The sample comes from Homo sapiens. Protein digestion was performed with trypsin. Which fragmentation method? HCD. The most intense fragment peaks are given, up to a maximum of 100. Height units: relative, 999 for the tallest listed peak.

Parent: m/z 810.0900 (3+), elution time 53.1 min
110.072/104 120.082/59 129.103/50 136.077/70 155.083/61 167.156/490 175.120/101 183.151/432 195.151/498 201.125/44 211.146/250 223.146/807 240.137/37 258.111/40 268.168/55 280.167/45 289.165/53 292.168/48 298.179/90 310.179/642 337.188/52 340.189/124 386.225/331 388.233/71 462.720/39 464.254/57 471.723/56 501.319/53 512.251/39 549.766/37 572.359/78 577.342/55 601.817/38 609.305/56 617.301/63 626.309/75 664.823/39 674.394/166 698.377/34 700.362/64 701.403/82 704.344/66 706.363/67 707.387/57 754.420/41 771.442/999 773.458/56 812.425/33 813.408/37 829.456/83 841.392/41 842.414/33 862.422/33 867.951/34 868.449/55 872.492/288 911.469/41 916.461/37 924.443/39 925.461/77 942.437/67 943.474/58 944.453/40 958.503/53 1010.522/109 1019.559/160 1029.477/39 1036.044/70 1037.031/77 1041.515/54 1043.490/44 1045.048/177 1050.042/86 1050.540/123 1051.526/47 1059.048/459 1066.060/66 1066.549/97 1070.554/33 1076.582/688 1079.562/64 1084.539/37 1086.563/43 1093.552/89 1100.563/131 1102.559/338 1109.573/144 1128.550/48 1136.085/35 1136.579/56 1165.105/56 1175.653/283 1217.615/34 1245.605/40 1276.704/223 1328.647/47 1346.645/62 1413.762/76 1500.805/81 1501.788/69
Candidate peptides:
  (ac)-PISPGLSYASHTVGFTPPTSLTR (0.90)
Modifications: acetylation on the N-terminus
Precursor mass error: +2.0 ppm
Intensity explained: 37%
Source protein: Coiled-coil domain-containing protein 6 (CCDC6, Q16204)
Residues whose order the peaks leave open: P1-S3, P4-L6, Y8-A9, P18-T22
Assigned peaks: y1 +R 175.120; y6 674.394; y7 +P 771.442; y7^2+ 386.225; y8 +T 872.492; y9 +F 1019.559; y10 +G 1076.582; y11 +V 1175.653; y12 +T 1276.704; y13 +H 1413.762; y13^2+ 707.387; y14 +S 1500.805; y16^2+ +YA 867.951; y17^2+ +S 911.469; y20^2+ +PGL 1045.048; b3 +(ac)-PIS 340.189; y5-18^2+ 280.167; y7-17 754.420; y13-18^2+ 698.377; y20-18^2+ 1036.044; y21-18^2+ 1079.562; internal-PGL 268.168; internal-ISP 298.179; imm. H 110.072; imm. F 120.082; imm. Y 136.077; y16^2+ isotope 868.449